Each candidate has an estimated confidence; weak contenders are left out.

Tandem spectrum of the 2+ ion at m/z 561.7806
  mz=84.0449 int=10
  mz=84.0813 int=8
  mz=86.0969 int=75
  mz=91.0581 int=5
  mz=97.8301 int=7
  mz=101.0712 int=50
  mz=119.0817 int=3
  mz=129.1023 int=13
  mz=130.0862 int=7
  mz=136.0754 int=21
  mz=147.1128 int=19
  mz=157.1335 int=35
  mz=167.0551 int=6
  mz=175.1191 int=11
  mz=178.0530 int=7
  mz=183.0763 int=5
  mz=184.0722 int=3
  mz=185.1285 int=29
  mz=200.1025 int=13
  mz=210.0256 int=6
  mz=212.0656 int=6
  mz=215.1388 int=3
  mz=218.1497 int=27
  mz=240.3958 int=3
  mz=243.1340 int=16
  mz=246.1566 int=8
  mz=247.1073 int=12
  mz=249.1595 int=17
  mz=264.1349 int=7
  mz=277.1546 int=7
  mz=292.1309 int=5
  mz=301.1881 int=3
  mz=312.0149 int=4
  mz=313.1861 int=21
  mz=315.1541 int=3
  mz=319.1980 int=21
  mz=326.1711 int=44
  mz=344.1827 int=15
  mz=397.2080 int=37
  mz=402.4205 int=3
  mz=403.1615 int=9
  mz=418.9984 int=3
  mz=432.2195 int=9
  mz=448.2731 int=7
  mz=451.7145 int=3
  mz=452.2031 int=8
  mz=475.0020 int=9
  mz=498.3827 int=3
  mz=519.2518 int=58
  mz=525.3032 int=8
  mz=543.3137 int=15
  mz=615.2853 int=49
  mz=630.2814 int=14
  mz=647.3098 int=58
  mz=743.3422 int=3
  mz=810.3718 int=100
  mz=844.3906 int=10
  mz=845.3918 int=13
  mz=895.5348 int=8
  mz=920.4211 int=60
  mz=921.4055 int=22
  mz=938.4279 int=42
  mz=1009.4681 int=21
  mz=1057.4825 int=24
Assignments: y1 (175.12), y2 (246.16), y3 (432.22), y4 (519.25), y5 (647.31), y6 (810.37), y7 (938.43), y8 (1009.47), b2 (185.13), b3 (313.19), y5-NH3 (630.28), y5-H2O 2+ (315.15), y7-H2O (920.42), y7-NH3 (921.41), a2 (157.13), int. AQ (200.10), int. QY-CO (264.13), int. QY (292.13), Q-NH3 immonium (84.04), L/I immonium (86.10), Q immonium (101.07), Y immonium (136.08)
ID: LAQYQSE[+57.0215]AR
P(correct): 0.90
Next best: -
Modifications: carbamidomethylation on E7
Formula: C47H75N15O17
Calculated mass: 1121.5465 Da
Intensity explained: 58%
Bond coverage: 8 of 8
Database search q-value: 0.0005
From protein: DUF541 domain-containing protein (SAMN05444388_11433, A0A1M6XYU0)
Organism: Flavobacterium johnsoniae

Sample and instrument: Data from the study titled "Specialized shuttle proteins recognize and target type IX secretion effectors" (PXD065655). The biological material was derived from Flavobacterium johnsoniae. Experimental condition: strain: CJ1827 (streptomycin-resistant derivative of ATCC 17061); material: cell lysate; medium: Casitone Yeast Extract (CYE); extract: anti-GFP co-immunoprecipitation after DSSO cross-linking. Protease used: trypsin. Acquisition was done on Q Exactive Plus. The software merged each recognised isotope cluster into one peak at charge 1.